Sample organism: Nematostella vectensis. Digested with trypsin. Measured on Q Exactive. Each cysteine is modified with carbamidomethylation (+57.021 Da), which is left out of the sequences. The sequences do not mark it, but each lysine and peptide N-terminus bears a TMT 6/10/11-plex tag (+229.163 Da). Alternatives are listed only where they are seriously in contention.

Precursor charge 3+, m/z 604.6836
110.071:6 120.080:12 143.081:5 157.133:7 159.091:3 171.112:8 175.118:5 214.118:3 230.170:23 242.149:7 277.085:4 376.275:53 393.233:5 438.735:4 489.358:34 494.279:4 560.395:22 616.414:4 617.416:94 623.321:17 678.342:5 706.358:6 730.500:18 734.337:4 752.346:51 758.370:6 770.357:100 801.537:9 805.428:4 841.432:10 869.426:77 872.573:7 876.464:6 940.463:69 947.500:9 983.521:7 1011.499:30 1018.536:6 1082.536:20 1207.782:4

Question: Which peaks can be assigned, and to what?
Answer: 376.275 y1 +K | 489.358 y2 +L | 560.395 y3 +A | 617.416 y4 +G | 730.500 y5 +I | 801.537 y6 +A | 872.573 y7 +A | 393.233 b1 +Y | 494.279 b2 +T | 623.321 b3 +E | 770.357 b4 +M[+15.9949] | 869.426 b5 +V | 940.463 b6 +A | 1011.499 b7 +A | 1082.536 b8 +A | 706.358 b4-CH4SO | 752.346 b4-H2O | 805.428 b5-CH4SO | 876.464 b6-CH4SO | 947.500 b7-CH4SO | 1018.536 b8-CH4SO | 841.432 a5 | 143.081 internal AA | 171.112 internal VA | 214.118 internal AAA | 242.149 internal VAA | 277.085 internal EM[+15.9949] | 230.170 tag ion

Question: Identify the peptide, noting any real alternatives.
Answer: {"YTEM[+15.9949]VAAAIGALK": "confident"}

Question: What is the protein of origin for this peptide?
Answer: H15 domain-containing protein (NEMVEDRAFT_v1g8103, A7SHX6), residues 11 to 23 (not unique: other genes encoding it, 2).

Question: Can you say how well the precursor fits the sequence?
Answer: Since the calculated m/z is 604.6829, the error works out to +1.2 ppm.